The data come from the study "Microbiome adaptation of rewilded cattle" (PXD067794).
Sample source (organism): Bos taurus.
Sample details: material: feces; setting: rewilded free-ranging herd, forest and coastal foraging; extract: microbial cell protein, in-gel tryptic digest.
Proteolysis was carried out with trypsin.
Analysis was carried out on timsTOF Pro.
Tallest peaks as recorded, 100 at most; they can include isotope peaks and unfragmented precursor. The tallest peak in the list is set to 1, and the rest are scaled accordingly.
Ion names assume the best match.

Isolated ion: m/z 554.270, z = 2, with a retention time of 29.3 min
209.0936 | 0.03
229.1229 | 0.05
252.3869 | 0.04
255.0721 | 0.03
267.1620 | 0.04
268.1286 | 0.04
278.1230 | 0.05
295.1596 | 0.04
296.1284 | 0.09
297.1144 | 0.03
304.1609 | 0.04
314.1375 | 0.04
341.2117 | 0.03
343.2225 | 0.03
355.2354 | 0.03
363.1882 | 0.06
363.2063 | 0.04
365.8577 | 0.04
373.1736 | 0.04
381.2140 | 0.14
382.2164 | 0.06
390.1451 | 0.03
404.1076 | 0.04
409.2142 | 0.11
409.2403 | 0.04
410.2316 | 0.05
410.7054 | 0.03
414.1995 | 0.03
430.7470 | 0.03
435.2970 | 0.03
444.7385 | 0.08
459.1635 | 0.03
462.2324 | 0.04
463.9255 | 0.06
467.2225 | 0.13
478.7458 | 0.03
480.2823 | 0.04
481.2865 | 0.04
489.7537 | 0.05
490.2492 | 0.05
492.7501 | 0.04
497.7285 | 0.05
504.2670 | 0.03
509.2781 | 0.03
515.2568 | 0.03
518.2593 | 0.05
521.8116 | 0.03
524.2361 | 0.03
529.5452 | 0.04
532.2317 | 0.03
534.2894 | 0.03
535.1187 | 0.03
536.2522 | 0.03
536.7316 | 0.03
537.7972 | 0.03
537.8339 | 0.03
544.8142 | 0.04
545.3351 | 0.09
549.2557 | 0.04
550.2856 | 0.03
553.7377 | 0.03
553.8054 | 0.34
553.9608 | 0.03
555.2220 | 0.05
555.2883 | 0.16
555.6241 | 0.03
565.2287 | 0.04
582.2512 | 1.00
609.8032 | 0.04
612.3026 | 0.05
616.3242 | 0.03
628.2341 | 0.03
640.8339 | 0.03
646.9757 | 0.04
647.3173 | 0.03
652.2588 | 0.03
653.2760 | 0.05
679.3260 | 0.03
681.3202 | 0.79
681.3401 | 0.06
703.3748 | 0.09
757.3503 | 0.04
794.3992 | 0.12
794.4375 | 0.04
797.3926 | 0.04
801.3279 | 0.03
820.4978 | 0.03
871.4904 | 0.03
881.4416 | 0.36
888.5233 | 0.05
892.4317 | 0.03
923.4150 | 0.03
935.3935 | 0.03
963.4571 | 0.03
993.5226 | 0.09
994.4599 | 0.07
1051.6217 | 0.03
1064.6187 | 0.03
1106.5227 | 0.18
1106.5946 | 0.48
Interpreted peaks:
y2 +ER: 304.1609
y3 +Y: 467.2225
y4 +D: 582.2512
y5 +V: 681.3202
y6 +L: 794.3992
y7 +S: 881.4416
y8^2 +P: 489.7537
b3 +EPS: 314.1375
y4-17: 565.2287
b2-18: 209.0936
b3-18: 296.1284
b4-18: 409.2142
Likeliest peptide: EPSLVDYER
Chance of being right: 0.99
Mods: none
Molecular formula: C48H74N12O18
Backbone bonds with an ion: 7 of 8
Protein: Cadherin related family member 2 (CDHR2, A0ABI0NJ88)
Organism: Bos taurus
Observed mass: 1106.525 Da
Residues whose order the peaks leave open: E8-R9